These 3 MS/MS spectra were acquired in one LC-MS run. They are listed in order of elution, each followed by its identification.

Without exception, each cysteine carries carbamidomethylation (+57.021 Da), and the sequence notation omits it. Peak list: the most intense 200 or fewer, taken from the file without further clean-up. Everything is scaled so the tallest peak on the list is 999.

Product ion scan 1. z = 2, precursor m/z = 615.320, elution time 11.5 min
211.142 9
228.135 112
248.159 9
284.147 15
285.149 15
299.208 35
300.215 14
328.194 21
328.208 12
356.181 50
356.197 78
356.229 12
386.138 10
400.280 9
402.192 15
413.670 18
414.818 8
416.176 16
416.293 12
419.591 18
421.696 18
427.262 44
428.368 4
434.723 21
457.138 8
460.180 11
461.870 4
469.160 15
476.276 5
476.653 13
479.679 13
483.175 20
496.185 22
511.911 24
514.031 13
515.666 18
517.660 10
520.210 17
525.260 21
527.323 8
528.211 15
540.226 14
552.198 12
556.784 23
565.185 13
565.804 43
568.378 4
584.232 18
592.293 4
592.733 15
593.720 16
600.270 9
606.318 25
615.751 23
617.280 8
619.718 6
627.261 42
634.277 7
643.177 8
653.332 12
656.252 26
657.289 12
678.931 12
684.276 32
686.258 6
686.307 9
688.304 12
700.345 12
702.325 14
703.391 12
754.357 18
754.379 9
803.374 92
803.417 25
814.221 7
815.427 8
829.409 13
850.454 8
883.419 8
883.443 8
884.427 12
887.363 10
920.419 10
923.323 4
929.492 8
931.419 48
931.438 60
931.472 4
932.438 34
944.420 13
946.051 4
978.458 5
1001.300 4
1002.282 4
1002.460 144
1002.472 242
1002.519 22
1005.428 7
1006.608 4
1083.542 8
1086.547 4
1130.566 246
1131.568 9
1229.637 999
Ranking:
- VKAGAPDDEVTK | 90%
Assigned peaks: precursor (1229.637), y11 (1130.566), y10 (1002.472), y7 (803.374), y9 (931.438), b5 (427.262), b3 (299.208), y9 isotope (932.438), precursor-H2O++ (606.318), y11-H2O++ (556.784), y7++ (402.192), b4 (356.229), b2-NH3 (211.142), b8 (754.379), y2 (248.159), y11 isotope (1131.568), b9 (883.419), y4 (476.276)

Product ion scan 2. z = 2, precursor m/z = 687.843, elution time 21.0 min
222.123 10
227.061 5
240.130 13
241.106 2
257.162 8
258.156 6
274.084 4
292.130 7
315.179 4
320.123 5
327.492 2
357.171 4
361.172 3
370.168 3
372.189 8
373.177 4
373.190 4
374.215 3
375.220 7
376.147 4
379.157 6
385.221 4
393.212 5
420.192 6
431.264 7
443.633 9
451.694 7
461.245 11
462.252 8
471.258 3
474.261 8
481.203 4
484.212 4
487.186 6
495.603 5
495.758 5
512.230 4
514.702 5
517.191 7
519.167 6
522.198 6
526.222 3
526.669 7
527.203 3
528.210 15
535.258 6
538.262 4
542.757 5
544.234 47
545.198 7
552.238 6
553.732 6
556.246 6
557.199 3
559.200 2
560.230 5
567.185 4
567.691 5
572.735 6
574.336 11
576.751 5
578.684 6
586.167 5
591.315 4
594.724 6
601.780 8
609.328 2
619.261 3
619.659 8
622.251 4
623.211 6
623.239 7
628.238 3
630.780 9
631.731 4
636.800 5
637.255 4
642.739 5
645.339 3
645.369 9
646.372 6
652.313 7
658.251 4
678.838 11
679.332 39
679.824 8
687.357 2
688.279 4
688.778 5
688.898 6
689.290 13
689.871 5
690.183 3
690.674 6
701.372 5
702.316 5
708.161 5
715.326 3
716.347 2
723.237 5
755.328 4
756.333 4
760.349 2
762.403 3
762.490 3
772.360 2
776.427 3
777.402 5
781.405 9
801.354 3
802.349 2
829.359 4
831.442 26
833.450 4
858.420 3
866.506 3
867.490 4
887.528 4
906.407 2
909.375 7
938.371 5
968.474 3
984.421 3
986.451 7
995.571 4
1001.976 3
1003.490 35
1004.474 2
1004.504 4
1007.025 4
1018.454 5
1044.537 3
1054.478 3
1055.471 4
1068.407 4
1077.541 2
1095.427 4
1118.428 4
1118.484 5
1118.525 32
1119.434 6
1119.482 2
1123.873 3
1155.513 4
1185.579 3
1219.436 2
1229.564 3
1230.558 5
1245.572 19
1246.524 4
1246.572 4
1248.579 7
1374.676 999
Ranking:
- KQDGDWALSAQR | 90%
Assigned peaks: precursor (1374.676), b5 (544.234), precursor-NH3++ (679.332), y9 (1003.490), y10 (1118.525), y7 (831.442), b2-NH3 (240.130), precursor-H2O++ (678.838), y4 (461.245), y5 (574.336), y6 (645.369), b2 (257.162), b3 (372.189), y9-NH3 (986.451), y6 isotope (646.372), y11-NH3 isotope (1230.558), b10-NH3 (1055.471), b3 isotope (373.190), y3 (374.215), y11-NH3 (1229.564), b5-NH3 (527.203), b5-H2O (526.222), b10-H2O (1054.478), b9-NH3 (984.421), b7 (801.354)

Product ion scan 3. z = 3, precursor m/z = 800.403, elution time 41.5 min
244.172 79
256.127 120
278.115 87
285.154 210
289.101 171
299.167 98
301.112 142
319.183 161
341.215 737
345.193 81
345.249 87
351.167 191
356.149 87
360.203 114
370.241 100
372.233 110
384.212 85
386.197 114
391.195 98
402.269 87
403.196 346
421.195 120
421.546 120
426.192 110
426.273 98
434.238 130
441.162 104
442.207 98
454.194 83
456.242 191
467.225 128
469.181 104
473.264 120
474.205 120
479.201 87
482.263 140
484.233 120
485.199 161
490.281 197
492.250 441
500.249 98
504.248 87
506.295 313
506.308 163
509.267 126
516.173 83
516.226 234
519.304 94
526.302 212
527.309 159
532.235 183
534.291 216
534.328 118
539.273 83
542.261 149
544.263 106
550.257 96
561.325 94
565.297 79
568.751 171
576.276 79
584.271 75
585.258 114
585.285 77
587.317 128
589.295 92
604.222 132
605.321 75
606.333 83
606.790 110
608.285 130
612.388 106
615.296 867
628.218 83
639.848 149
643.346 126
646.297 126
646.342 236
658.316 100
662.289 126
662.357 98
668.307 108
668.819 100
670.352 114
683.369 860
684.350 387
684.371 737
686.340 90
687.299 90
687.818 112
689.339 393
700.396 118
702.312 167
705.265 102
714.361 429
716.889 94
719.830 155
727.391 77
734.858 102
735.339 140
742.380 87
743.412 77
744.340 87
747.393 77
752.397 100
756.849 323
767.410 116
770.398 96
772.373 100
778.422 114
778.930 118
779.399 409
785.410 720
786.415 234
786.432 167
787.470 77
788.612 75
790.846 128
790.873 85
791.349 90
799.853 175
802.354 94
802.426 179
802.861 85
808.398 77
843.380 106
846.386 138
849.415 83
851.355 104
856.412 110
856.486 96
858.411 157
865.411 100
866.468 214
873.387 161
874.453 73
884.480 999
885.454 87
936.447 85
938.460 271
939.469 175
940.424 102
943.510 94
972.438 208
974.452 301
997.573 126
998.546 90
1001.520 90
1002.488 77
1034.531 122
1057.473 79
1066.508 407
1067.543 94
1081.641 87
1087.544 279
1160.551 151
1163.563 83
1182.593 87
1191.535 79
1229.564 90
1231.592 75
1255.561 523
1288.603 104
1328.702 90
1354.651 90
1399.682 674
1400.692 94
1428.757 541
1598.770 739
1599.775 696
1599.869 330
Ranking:
- ACGVQVVEEPEGFIVTGTGQPPK | 99%
Assigned peaks: y9 (884.480), b6 (615.296), y3 (341.215), y8 (785.410), b12 (1255.561), b7 (714.361), b5 (516.226), y8 isotope (786.415), y9-H2O (866.468), y5 (526.302), internal GVQ (285.154), b9 (972.438), y10-H2O++ (490.281), internal QVVE (456.242), b3 (289.101), y9-NH3++ (434.238), y5-NH3 (509.267), internal PEGFIV (643.346), y10 (997.573), y8-H2O (767.410), internal VQVV (426.273), y15-NH3++ (770.398), internal EEP (356.149), y8-H2O++ (384.212)
Probably co-isolated: SLIGYQGEFLTDTR (2+), giving y3 (391.195), b5 (534.291), b6 (662.357), y6 (752.397), y8 (938.460), y12 (1399.682)

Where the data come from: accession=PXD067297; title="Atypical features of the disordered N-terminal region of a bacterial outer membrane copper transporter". Species of origin: Caulobacter vibrioides NA1000. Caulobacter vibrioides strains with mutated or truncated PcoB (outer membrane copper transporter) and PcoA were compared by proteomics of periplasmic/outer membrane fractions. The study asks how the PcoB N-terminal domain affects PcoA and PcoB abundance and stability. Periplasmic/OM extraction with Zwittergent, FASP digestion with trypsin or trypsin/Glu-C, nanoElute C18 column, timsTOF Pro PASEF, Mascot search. The peptides come from proteins digested with trypsin. The measurements were made on timsTOF Pro.